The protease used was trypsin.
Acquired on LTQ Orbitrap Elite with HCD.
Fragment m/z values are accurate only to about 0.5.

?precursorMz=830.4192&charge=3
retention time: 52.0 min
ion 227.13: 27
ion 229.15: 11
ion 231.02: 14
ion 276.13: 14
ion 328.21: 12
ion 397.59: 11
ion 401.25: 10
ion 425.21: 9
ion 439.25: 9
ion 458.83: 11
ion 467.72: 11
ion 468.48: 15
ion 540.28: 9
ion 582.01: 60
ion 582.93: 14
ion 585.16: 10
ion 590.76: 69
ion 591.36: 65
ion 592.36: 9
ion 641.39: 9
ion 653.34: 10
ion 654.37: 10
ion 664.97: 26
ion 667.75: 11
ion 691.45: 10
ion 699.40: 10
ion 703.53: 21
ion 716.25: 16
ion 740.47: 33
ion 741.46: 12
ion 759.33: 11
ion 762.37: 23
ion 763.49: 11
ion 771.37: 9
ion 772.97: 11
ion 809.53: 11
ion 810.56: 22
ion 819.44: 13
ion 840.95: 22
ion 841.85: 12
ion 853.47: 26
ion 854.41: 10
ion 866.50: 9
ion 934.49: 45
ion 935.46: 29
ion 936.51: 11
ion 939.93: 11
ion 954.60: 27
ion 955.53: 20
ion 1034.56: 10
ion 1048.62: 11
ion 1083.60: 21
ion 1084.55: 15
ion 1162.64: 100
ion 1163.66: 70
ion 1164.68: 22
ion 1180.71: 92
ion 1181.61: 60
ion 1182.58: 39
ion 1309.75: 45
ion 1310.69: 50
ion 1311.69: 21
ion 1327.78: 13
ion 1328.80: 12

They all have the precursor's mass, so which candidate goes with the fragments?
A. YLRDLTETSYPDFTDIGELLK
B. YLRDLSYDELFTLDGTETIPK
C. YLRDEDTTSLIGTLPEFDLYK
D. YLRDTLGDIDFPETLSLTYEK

D

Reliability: high
Interpreted peaks:
| m/z | ion |
|---|---|
| 276.13 | y2 |
| 439.25 | y3 |
| 540.28 | y4 |
| 653.34 | y5 |
| 740.47 | y6 |
| 853.47 | y7 |
| 954.60 | y8 |
| 1083.60 | y9 |
| 1180.71 | y10 |
| 590.76 | y10²⁺ |
| 1327.78 | y11 |
| 762.37 | b6 |
| 934.49 | b8 |
| 467.72 | b8²⁺ |
| 1162.64 | b10 |
| 582.01 | b10²⁺ |
| 1309.75 | b11 |
| 1310.69 | y11-NH3 |
| 866.50 | b15-H2O²⁺ |
| 741.46 | y6 isotope |
| 763.49 | b6 isotope |
| 854.41 | y7 isotope |
| 935.46 | b8 isotope |
| 955.53 | y8 isotope |
| 1084.55 | y9 isotope |
| 1181.61 | y10 isotope |
| 1311.69 | y11-NH3 isotope |
| 1328.80 | y11 isotope |